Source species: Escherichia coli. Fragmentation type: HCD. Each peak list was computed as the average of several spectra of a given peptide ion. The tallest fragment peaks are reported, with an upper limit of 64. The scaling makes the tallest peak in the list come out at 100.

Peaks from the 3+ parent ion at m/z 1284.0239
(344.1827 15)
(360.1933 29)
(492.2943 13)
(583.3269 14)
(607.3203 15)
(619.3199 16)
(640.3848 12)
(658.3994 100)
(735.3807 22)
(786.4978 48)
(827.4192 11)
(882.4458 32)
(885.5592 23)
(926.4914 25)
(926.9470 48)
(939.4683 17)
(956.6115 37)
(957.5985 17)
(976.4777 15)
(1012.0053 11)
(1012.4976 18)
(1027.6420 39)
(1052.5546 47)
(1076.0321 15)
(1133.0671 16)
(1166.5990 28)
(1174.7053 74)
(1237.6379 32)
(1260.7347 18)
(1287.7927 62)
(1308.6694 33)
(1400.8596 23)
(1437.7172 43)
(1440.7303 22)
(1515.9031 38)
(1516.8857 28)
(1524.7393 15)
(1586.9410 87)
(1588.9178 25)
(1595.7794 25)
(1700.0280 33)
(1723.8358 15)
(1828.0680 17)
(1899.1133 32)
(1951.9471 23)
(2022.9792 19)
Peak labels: {"y6+": 658.3994, "y7+": 786.4978, "y8+": 885.5592, "y9+": 956.6115, "y10+": 1027.6420, "y11+": 1174.7053, "y12+": 1287.7927, "y13+": 1400.8596, "y14+": 1515.9031, "y15+": 1586.9410, "y16+": 1700.0280, "y17+": 1828.0680, "y18+": 1899.1133, "b5+": 492.2943, "b6+": 607.3203, "b7+": 735.3807, "b8+": 882.4458, "b9+": 939.4683, "b10+": 1052.5546, "b11+": 1166.5990, "b12+": 1237.6379, "b12++": 619.3199, "b13+": 1308.6694, "b14+": 1437.7172, "b15+": 1524.7393, "b16+": 1595.7794, "b17+": 1723.8358, "b18++": 926.9470, "b19+": 1951.9471, "b19++": 976.4777, "b20+": 2022.9792, "b20++": 1012.0053, "b21++": 1076.0321, "b20++ iso1": 1012.4976, "y14+ iso1": 1516.8857}
Top hit: VAALHDQFGINAAESAQEVAQIADIIFAAVKPGIMIK [99%]
Modifications: none | Calculated monoisotopic mass: 3849.0499 Da | Explained intensity: 85% | Bonds covered: 27 of 36 | Taxon: Escherichia coli | Order not fixed by the main ion series: V1-H5, P32-K37